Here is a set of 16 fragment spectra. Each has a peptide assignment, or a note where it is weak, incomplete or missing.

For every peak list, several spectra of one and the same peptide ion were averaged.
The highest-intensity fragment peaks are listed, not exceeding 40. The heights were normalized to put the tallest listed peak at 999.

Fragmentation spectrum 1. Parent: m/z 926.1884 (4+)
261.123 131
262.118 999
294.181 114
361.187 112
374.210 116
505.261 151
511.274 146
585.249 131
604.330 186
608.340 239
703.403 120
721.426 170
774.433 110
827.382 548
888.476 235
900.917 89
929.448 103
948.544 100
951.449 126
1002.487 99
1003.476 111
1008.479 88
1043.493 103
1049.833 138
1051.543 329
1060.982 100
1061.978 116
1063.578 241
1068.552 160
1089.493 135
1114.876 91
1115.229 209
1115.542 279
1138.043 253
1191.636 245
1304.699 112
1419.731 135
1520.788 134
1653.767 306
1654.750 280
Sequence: C[+57.0215]DKPVVMVGAMRPSTSMSADGPFN[+0.9840]LYN[+0.9840]AVVTAADK
Reliability: 90%
Taxon: Escherichia coli | Order taken from the database: C1-V8, G9-A19, P22-N27, T31-K35
Peak assignments: 505.261 y5 | 604.330 y6 | 703.403 y7 | 774.433 y8 | 929.448 b8 | 1003.476 b19^2+ | 1060.982 b20^2+ | 1089.493 b21^2+

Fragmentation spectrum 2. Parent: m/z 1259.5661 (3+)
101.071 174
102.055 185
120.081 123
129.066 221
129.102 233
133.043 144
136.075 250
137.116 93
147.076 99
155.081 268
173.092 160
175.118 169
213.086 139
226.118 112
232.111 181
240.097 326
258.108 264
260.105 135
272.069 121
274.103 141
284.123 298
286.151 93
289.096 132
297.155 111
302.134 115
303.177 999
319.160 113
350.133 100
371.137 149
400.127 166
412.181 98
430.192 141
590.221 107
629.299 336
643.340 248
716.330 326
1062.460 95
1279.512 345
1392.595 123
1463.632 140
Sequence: ATEQC[+57.0215]VAETGDVYDALADKYLAIGC[+57.0215]SC[+57.0215]VSPNDQR
Reliability: 90%
Taxon: Escherichia coli | Order taken from the database: A1-T2, V6-L21, G24-C25, S26-V28, P30-D32
Peak assignments: 101.071 immonium Q | 102.055 immonium E | 133.043 immonium C(cam) | 136.075 immonium Y | 155.081 b2-H2O | 173.092 b2 | 175.118 y1 | 232.111 int. C[+57.0215]V-CO | 240.097 int. EQ-H2O | 258.108 int. EQ | 260.105 int. C[+57.0215]V | 274.103 int. TGD | 284.123 b3-H2O | 286.151 y2-NH3 | 289.096 int. QC[+57.0215] | 302.134 b3 | 303.177 y2 | 350.133 int. YDA | 412.181 b4-H2O | 430.192 b4 | 590.221 b5 | 629.299 y5 | 716.330 y6 | 1062.460 y9 | 1279.512 y11 | 1392.595 y12 | 1463.632 y13

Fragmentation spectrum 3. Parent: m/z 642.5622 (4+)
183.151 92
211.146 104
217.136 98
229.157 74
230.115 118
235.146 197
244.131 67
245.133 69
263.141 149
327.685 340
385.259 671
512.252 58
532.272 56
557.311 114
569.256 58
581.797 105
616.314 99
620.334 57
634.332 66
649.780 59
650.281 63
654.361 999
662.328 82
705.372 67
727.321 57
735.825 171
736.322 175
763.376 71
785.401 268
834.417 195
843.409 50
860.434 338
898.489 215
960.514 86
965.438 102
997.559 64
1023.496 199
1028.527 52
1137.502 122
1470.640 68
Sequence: ATPHIN[+0.9840]AEMGDFADVVLMPGDPLR
Reliability: 90%
Taxon: Escherichia coli | Order taken from the database: A1-D14, G20-D21, P22-R24
Peak assignments: 183.151 int. PL-CO | 211.146 int. PL | 217.136 int. LM-CO | 245.133 int. LM | 327.685 y6^2+ | 385.259 y3 | 557.311 y5 | 654.361 y6 | 727.321 b14-H2O^2+ | 736.322 b14^2+ | 785.401 y7 | 898.489 y8 | 997.559 y9

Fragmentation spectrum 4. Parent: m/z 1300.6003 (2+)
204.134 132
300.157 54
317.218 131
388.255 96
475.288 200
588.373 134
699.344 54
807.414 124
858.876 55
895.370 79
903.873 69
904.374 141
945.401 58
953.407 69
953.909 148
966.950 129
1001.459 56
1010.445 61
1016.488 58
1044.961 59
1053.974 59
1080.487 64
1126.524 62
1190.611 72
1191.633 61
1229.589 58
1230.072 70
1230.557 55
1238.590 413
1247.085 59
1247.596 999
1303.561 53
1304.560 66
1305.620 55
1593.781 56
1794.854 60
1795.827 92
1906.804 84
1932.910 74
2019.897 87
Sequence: DAIATVNKQEDANFSN[+0.9840]NAMAEAFK
Reliability: 15%
Next best: DAIATVNKQEDAN[+0.9840]FSNNAMAEAFK - 15%; DAIATVNKQEDANFSNN[+0.9840]AMAEAFK - 15%; DAIATVN[+0.9840]KQEDANFSNNAMAEAFK - 15%
Same sequence; the site is what is uncertain.
Peak assignments, assuming the first: 300.157 b3 | 1044.961 b20-H2O^2+ | 1053.974 b20^2+ | 1230.557 y11 | 1238.590 b12-H2O

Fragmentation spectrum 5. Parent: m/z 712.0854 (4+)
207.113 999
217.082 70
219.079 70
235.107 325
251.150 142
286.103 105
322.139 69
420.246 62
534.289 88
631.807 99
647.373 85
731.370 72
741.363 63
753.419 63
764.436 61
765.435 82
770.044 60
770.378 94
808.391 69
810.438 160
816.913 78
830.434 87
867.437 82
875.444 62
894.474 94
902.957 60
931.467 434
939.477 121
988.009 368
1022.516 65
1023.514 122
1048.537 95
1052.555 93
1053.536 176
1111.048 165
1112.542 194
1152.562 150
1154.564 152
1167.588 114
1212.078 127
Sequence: AYSTDSN[+0.9840]MLGATHEAKDLEYLNSSVK
Reliability: 99%
Taxon: Escherichia coli | Order taken from the database: A1-Y2, H13-K16, S23-K26
Peak assignments: 207.113 a2 | 217.082 int. TD | 235.107 b2 | 322.139 b3 | 420.246 y4 | 534.289 y5 | 631.807 y23^4+ | 647.373 y6 | 770.044 y21^3+ | 770.378 y21^3+ isotope | 808.391 y22^3+ | 810.438 y7 | 816.913 y14^2+ | 867.437 y15^2+ | 902.957 y16^2+ | 931.467 y17^2+ | 939.477 y8 | 988.009 y18^2+ | 1052.555 y9 | 1053.536 y19^2+ | 1111.048 y20^2+ | 1154.564 y21^2+ | 1167.588 y10 | 1212.078 y22^2+

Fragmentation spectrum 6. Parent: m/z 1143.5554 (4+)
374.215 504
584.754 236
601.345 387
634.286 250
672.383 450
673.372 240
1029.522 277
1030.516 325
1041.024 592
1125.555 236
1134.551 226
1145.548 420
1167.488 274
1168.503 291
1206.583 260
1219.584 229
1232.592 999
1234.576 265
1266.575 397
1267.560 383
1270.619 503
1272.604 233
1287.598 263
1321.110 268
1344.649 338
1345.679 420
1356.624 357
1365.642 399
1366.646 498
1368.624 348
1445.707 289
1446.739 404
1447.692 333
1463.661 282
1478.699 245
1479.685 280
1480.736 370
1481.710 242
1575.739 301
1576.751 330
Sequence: AQLASMGLNTASVAGM[+15.9949]NLLADDAC[+57.0215]VPLTTMVQDATAHLDVGQQR
Reliability: 50%
Next best: AQLASM[+15.9949]GLNTASVAGMNLLADDAC[+57.0215]VPLTTMVQDATAHLDVGQQR - 5%
Same sequence; the site is what is uncertain.
Peak assignments, assuming the first: 1041.024 y19^2+ | 1145.548 b12 | 1321.110 y24^2+ | 1356.624 y25^2+

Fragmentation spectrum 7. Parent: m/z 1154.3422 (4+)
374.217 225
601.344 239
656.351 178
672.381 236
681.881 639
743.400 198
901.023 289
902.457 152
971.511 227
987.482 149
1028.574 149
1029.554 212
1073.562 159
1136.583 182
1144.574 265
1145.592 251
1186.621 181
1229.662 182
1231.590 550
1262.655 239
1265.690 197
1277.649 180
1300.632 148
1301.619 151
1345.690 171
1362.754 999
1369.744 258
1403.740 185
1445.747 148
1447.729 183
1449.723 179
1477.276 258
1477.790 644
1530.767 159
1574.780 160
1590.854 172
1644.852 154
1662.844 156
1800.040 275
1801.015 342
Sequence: DGKLTVEDLTGGNFTITN[+0.9840]GGVFGSLMSTPIIN[+0.9840]PPQSAILGMHAIK
Reliability: 85%
Taxon: Escherichia coli | Order taken from the database: D1-E7, D8-L9, T10-G12, T15-I16, T17-V21, F22-T28, P29-I30, P34-L39, G40-K45
Peak assignments: 656.351 y6 | 681.881 y13^2+ | 743.400 b7 | 901.023 y17^2+ | 971.511 b9 | 987.482 b20-H2O^2+ | 1186.621 b12 | 1262.655 y24^2+ | 1265.690 y12 | 1300.632 b13 | 1301.619 b13 isotope | 1345.690 y13-NH3 | 1362.754 y13 | 1447.729 b14 | 1477.276 y29^2+ | 1477.790 y14 | 1530.767 b15-H2O | 1590.854 y15 | 1644.852 b16-NH3 | 1801.015 y17

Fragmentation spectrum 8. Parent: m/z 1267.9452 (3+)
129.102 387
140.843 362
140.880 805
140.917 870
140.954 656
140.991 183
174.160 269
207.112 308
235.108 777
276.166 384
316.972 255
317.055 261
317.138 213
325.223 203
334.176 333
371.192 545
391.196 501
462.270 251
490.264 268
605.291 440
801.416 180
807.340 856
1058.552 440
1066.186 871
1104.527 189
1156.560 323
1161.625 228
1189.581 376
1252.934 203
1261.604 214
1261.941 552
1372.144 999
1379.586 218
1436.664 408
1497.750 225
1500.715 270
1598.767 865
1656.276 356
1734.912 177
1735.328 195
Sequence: AYVGVDPVKEPIPVRPTAHYTMGGIETDQN[+0.9840]C[+57.0215]ETR
Reliability: 85%
Taxon: Escherichia coli | Order taken from the database: A1-Y2, P7-V8, K9-E10, P11-D28, Q29-E32, T33-R34
Peak assignments: 207.112 a2 | 235.108 b2 | 276.166 y2 | 325.223 int. PVK | 334.176 b3 | 371.192 int. VGVD | 391.196 b4 | 462.270 a5 | 490.264 b5 | 605.291 b6 | 801.416 b8 | 1058.552 b10 | 1261.941 p-H2O^3+ | 1497.750 b28^2+

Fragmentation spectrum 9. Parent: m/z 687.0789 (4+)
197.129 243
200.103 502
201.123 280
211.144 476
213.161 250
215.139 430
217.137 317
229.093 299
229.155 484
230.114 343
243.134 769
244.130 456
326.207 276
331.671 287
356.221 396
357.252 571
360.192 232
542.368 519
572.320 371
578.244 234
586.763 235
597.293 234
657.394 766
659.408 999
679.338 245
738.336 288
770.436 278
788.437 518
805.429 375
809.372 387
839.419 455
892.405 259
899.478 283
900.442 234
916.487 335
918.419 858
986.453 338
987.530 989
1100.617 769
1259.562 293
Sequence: AQAAHQM[+15.9949]ATC[+57.0215]AM[+15.9949]NNILAQMN[+0.9840]GKPLK
Reliability: 90%
Taxon: Escherichia coli | Order taken from the database: A1-Q2, A3-I15, G21-K22, P23-K25
Peak assignments: 200.103 b2 | 357.252 y3 | 542.368 y5 | 657.394 y6 | 788.437 y7 | 899.478 y8-NH3 | 916.487 y8 | 987.530 y9 | 1100.617 y10

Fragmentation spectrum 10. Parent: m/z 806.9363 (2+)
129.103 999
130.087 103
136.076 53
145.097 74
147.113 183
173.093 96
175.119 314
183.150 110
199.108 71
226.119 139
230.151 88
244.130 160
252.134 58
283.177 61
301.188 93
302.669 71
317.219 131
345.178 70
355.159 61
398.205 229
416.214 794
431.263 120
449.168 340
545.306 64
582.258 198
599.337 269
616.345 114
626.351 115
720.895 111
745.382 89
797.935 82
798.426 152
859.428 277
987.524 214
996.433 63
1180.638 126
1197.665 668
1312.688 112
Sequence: ATKDPIKNEANNGLK
Reliability: 99%
Order taken from the database: A1-T2, P5-I6, G13-L14
Peak assignments: 129.103 y1-H2O | 130.087 y1-NH3 | 145.097 a2 | 147.113 y1 | 173.093 b2 | 230.151 int. TK | 244.130 int. KD | 283.177 b3-H2O | 301.188 b3 | 317.219 y3 | 345.178 int. TKD | 398.205 b4-H2O | 416.214 b4 | 431.263 y4 | 545.306 y5 | 599.337 y11^2+ | 616.345 y6 | 626.351 b6 | 720.895 y13^2+ | 745.382 y7 | 797.935 p-H2O^2+ | 798.426 p-NH3^2+ | 859.428 y8 | 987.524 y9 | 1180.638 y11-NH3 | 1197.665 y11 | 1312.688 y12

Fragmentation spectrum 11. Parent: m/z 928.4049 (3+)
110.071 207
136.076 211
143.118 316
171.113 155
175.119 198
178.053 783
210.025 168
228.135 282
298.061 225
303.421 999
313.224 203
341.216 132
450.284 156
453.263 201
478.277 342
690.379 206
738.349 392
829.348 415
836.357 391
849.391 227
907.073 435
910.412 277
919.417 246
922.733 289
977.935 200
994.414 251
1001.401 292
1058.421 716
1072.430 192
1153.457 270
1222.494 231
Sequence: AVGLHYFSKGNGEDSYGGN[+0.9840]GDM[+15.9949]TYAR
Reliability: 90%
Order taken from the database: A1-V2, Y6-D14, S15-Y16, G18-N19, G20-A25
Peak assignments: 110.071 immonium H | 136.076 immonium Y | 143.118 a2 | 171.113 b2 | 175.119 y1 | 228.135 b3 | 313.224 a4 | 341.216 b4 | 450.284 a5 | 478.277 b5 | 738.349 b14^2+ | 829.348 y7 | 907.073 p-CH4SO^3+ | 922.733 p-NH3^3+ | 977.935 b19^2+ | 994.414 y10-CH4SO | 1001.401 y9 | 1058.421 y10 | 1153.457 y21^2+

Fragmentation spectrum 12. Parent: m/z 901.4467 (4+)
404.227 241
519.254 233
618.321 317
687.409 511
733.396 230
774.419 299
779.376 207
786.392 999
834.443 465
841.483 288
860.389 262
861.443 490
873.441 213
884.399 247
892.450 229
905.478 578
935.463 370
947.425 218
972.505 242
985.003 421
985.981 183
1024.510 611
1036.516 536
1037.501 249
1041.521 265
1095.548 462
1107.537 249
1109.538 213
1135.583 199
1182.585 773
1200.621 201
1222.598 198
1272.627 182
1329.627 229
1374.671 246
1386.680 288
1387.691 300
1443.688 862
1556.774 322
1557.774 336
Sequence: DKMDAWLSGPNANKIEVVIANNDAMAM[+15.9949]GAVEALK
Reliability: 90%
Taxon: Escherichia coli | Order taken from the database: D1-L7, G9-V17, A20-N22, G28-K34
Peak assignments: 687.409 y7 | 834.443 y8 | 841.483 y9-CH4SO | 860.389 b7 | 905.478 y9 | 935.463 b17^2+ | 947.425 b8 | 972.505 y19-H2O^2+ | 985.003 b18^2+ | 1036.516 y10 | 1037.501 y10 isotope | 1041.521 b19^2+ | 1107.537 y11 | 1182.585 b22-NH3^2+ | 1222.598 y12 | 1272.627 y13-CH4SO | 1386.680 y14-CH4SO | 1387.691 y14-CH4SO isotope

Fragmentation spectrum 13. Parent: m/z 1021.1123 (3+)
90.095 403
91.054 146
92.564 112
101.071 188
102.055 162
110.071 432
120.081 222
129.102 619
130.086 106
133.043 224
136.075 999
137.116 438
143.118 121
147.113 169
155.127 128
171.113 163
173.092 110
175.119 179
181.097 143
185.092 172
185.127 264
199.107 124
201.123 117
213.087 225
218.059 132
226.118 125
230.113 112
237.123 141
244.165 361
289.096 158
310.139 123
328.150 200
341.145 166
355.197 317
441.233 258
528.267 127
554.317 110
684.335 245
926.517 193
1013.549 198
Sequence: CKSPDQYGDNC[+57.0215]EVC[+57.0215]GATYSPTELIEPK
Reliability: 60%
Peak assignments: 101.071 immonium Q | 102.055 immonium E | 129.102 y1-H2O | 130.086 y1-NH3 | 133.043 immonium C(cam) | 136.075 immonium Y | 147.113 y1 | 230.113 int. GAT | 244.165 y2 | 289.096 int. C[+57.0215]GA | 310.139 int. PTE-H2O | 328.150 int. PTE | 341.145 int. PDQ | 355.197 y3-H2O | 441.233 int. PTEL | 554.317 int. PTELI | 926.517 y8 | 1013.549 y9

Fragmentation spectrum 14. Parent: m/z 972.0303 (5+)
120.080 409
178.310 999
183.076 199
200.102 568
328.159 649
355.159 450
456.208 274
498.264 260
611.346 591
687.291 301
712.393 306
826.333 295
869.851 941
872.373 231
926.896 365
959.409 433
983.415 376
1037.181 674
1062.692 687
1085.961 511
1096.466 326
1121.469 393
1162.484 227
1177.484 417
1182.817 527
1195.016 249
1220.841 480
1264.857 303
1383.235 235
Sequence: AQQLGITPEQM[+15.9949]IGEMSQEHQTDFAGFNISYDNYHSTHSEENR
Reliability: 45%
Next best: AQQLGITPEQMIGEM[+15.9949]SQEHQTDFAGFNISYDNYHSTHSEENR - 45%
Same sequence; the site is what is uncertain.
Taxon: Escherichia coli
Peak assignments, assuming the first: 120.080 immonium F | 183.076 b2-NH3 | 200.102 b2 | 328.159 b3 | 355.159 int. PEQ | 456.208 int. TPEQ | 498.264 b5 | 611.346 b6 | 687.291 y11^2+ | 712.393 b7 | 826.333 y13^2+ | 869.851 y14^2+ | 872.373 y7 | 959.409 y8 | 983.415 y16^2+ | 1096.466 y9 | 1177.484 y30^3+

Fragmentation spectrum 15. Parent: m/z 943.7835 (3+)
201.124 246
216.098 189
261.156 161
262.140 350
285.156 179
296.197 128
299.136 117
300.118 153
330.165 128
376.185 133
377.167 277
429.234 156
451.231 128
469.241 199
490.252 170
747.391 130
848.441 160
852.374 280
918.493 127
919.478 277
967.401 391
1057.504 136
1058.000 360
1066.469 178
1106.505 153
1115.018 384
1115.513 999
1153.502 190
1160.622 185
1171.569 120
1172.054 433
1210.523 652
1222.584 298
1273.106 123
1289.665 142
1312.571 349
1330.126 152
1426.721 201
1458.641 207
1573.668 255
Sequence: AVNTTLN[+0.9840]GGEQWMHEGAIATGTVIN[+0.9840]DK
Reliability: 99%
Taxon: Escherichia coli | Order taken from the database: A1-V2, G8-M13, G16-I18, G21-V23, D26-K27
Peak assignments: 201.124 int. TV | 216.098 int. NT | 262.140 y2 | 285.156 b3 | 330.165 int. TLN[+0.9840] | 377.167 y3 | 429.234 int. TVIN[+0.9840] | 469.241 b5-H2O | 490.252 y4 | 747.391 y7 | 848.441 y8 | 919.478 y9 | 1058.000 y20^2+ | 1106.505 y21-H2O^2+ | 1115.513 y21^2+ | 1160.622 y12 | 1172.054 y22^2+ | 1222.584 y23^2+ | 1273.106 y24^2+ | 1289.665 y13 | 1330.126 y25^2+ | 1426.721 y14

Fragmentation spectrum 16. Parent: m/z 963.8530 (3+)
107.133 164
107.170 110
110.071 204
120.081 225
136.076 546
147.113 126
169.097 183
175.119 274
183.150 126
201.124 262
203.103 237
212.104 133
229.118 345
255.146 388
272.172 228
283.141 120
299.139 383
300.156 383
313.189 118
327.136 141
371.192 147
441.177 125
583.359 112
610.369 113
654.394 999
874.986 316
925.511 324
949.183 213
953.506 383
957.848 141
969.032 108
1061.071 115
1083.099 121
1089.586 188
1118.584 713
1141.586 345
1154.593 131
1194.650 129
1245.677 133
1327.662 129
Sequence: DLAANPIPVLDGELVGALRPSDAPLTPR + a sodium ion in place of a proton (+21.982 Da) (site open)
Reliability: 90%
Taxon: Escherichia coli
Peak assignments: 169.097 int. AP | 175.119 y1 | 201.124 a2 | 212.104 int. NP | 229.118 b2 | 255.146 y2-NH3 | 272.172 y2 | 283.141 int. ANP | 300.156 b3 | 371.192 b4 | 583.359 y5 | 654.394 y6 | 874.986 y17^2+ | 925.511 y27^3+ | 953.506 y9 | 957.848 p-H2O^3+ | 969.032 b19^2+ | 1061.071 b21^2+ | 1089.586 y21-NH3^2+ | 1118.584 b22^2+ | 1141.586 b11 | 1194.650 y23-NH3^2+ | 1327.662 b13

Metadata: Sample species: Escherichia coli. Ions fragmented via HCD.